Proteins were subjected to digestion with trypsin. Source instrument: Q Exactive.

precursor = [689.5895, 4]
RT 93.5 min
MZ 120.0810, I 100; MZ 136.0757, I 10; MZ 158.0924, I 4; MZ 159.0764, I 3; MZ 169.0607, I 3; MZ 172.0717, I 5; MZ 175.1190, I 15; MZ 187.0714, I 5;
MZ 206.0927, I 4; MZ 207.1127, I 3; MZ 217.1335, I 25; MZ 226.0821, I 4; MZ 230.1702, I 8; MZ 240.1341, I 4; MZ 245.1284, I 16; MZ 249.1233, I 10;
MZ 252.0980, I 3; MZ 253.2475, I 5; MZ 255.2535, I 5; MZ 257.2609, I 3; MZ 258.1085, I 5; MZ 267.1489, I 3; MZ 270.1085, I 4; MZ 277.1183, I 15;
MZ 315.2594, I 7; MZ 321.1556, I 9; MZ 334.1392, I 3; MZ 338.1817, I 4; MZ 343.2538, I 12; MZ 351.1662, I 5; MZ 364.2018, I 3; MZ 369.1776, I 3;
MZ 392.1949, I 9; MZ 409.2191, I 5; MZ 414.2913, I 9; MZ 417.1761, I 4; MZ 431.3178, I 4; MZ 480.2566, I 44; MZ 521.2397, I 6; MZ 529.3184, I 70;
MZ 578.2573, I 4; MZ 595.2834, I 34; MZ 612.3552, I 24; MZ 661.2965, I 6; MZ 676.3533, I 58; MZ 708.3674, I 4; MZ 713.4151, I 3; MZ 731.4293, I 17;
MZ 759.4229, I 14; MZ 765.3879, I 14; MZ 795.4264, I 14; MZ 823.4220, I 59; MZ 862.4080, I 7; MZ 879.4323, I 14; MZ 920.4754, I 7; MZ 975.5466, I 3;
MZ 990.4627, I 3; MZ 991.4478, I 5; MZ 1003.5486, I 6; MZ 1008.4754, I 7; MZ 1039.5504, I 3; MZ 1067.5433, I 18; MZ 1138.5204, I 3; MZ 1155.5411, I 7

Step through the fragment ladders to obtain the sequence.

The precursor, m/z 689.5895 with charge state 4+, has neutral mass 2754.329 Da.

y series, C-terminal residue first, counted from water plus a proton (19.018):
y1 175.1190: +156.1012 = R
y2 338.1817: +163.0627 = Y
y3 409.2191: +71.0374 = A
y4 480.2566: +71.0375 = A
y5 595.2834: +115.0268 = D
y6 708.3674: +113.0840 = L/I
y7 765.3879: +57.0205 = G
y8 879.4323: +114.0444 = N
y9 1008.4754: +129.0431 = E
y10 1155.5411: +147.0657 = F
From the last y ion to the whole peptide (MH+): 1599.80 = a stretch of undetermined residues

Reading from the N-terminal end, the b series starts at a proton (1.007):
b1 343.2538: +342.2465 = L/I with the terminal +229.16
b2 414.2913: +71.0375 = A
b3 529.3184: +115.0271 = D
b4 676.3533: +147.0349 = M(+15.99)
b5 823.4220: +147.0687 = F
b6 920.4754: +97.0534 = P
b7 1067.5433: +147.0679 = F

Joining the ladders at b 1067.5433 and y 1155.5411: 533.26 = a stretch of undetermined residues

Result: (+229.16)-LADM(+15.99)FPF[533.26]FENGLDAAYR, incomplete where a mass is shown. I and L are not distinguished.

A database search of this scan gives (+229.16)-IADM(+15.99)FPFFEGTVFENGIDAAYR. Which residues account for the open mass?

Gap 533.26 -> FEGTV (533.249)
Whole peptide: calculated 2754.320 Da, measured 2754.329.

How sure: 0.99
Assignments: 120.0810: F immonium | 136.0757: Y immonium | 158.0924: y1-17 | 159.0764: GT internal | 172.0717: NG internal | 175.1190: y1 | 187.0714: AD internal | 217.1335: FP-28 internal | 230.1702: cleaved tag | 245.1284: FP internal | 249.1233: FE-28 internal | 258.1085: DAA internal | 277.1183: FE internal | 315.2594: a1 | 321.1556: y2-17 | 334.1392: FEG internal | 338.1817: y2 | 343.2538: b1 | 392.1949: y3-17 | 409.2191: y3 | 414.2913: b2 | 480.2566: y4 | 521.2397: PFFE internal | 529.3184: b3 | 578.2573: y5-17 | 595.2834: y5 | 612.3552: b4-64 | 676.3533: b4 | 708.3674: y6 | 759.4229: b5-64 | 765.3879: y7 | 795.4264: a5 | 823.4220: b5 | 862.4080: y8-17 | 879.4323: y8 | 920.4754: b6 | 990.4627: y9-18 | 991.4478: y9-17 | 1003.5486: b7-64 | 1008.4754: y9 | 1039.5504: a7 | 1067.5433: b7 | 1138.5204: y10-17 | 1155.5411: y10